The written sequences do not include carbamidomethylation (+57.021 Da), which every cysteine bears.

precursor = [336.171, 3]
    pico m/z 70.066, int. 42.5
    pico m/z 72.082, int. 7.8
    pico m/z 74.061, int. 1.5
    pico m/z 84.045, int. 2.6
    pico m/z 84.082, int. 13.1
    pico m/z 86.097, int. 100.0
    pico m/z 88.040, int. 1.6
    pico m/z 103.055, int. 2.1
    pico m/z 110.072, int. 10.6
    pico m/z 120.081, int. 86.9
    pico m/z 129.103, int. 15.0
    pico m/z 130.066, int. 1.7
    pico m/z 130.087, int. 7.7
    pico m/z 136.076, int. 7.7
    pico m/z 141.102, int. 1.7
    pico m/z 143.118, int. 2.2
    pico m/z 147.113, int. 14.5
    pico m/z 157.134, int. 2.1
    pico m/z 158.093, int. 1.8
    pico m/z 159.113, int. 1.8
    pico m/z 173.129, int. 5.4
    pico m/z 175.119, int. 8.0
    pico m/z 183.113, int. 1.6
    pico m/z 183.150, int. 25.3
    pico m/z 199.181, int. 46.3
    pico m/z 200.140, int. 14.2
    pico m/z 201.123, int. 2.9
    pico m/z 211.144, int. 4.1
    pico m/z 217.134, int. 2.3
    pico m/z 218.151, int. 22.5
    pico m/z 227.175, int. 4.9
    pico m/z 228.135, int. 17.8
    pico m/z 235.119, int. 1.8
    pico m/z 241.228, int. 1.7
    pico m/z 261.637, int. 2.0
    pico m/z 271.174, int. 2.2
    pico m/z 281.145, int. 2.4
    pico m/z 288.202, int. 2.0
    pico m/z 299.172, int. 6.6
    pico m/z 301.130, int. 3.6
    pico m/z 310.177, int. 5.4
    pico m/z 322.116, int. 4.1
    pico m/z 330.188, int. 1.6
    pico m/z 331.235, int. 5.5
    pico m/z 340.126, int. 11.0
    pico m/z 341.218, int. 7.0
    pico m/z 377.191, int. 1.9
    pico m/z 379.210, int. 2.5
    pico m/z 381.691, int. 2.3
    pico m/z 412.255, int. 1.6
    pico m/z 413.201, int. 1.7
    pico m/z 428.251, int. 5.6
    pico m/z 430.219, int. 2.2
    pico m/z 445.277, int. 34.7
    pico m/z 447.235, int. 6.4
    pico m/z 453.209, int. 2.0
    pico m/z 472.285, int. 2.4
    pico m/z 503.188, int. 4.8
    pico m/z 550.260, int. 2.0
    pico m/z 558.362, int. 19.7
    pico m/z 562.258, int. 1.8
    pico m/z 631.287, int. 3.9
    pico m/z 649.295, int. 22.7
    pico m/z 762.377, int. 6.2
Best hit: FPISDHYK (confident)
Matched intensity: 64%
Backbone bonds with an ion: 7 of 7
Source protein: Importin N-terminal domain-containing protein (SMACR_04697, A0A8S8ZN91)
Location: 82-89
Measured neutral mass: 1005.491 Da
Order taken from the database: none
Fragment ions:
147.113 y1
74.061 y1++
310.177 y2
447.235 y3
562.258 y4
649.295 y5
762.377 y6
381.691 y6++
430.219 y7++
129.103 y1-H2O
130.087 y1-NH3
631.287 y5-H2O
217.134 a2
173.129 internal-IS-CO
183.113 internal-IS-H2O
183.150 internal-PI-CO
201.123 internal-IS
211.144 internal-PI
301.130 internal-HY
322.116 internal-SDH-H2O
340.126 internal-SDH
413.201 internal-PISD
453.209 internal-ISDH
503.188 internal-SDHY
550.260 internal-PISDH
70.066 P immonium
84.082 K-NH3 immonium
86.097 L/I immonium
88.040 D immonium
110.072 H immonium
120.081 F immonium
136.076 Y immonium

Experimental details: Origin (species): Sordaria macrospora. Sample conditions: material: mycelium; medium: Sordaria Westergaard's medium with 50 nM biotin and 40 mg/L arginine; time: 4 days growth; treatment: biotin boost 10 µM, 30 min; extract: biotin affinity purification (Strep-Tactin). Protease: trypsin. Measured on Q Exactive HF. The software merged each recognised isotope cluster into one peak at charge 1.